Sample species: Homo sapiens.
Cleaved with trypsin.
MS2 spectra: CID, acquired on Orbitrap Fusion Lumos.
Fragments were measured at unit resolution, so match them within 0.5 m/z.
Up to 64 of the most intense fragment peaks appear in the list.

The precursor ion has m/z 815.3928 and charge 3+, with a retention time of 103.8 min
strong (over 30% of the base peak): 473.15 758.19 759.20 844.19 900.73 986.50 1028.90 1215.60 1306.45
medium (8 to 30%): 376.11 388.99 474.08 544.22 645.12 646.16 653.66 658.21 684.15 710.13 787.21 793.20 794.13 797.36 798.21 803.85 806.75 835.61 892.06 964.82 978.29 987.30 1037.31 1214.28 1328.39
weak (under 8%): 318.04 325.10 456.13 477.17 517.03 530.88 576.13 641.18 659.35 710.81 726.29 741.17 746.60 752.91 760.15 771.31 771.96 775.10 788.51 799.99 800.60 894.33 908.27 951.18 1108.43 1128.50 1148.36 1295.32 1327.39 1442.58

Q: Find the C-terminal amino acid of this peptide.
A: That is lysine (K).

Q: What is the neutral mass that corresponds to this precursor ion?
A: Applying (m/z − 1.00728) × 3 yields 2443.157 Da.

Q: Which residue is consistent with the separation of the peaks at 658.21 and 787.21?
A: gap=129.00; residue=glutamate (E); residue mass=129.04

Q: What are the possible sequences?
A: (+42.01)-M(+15.99)QAQQLPYEFFSEENAPK(+229.16), near certain, 99%

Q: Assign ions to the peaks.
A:
* 473.15 = y2
* 758.19 = b6
* 844.19 = y12²⁺
* 986.50 = b16²⁺
* 900.73 = y13²⁺
* 759.20 = b6 isotope
* 1028.90 = y15²⁺
* 474.08 = y2 isotope
* 645.12 = b5
* 964.82 = y14²⁺
* 658.21 = y4
* 787.21 = y5
* 388.99 = b3
* 544.22 = y3
* 376.11 = y1
* 646.16 = b5 isotope
* 517.03 = b4
* 741.17 = b6-NH3
* 456.13 = y2-NH3
* 318.04 = b2
* 659.35 = y4 isotope

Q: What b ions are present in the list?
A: b2, b3, b4, b5, b6 and b16.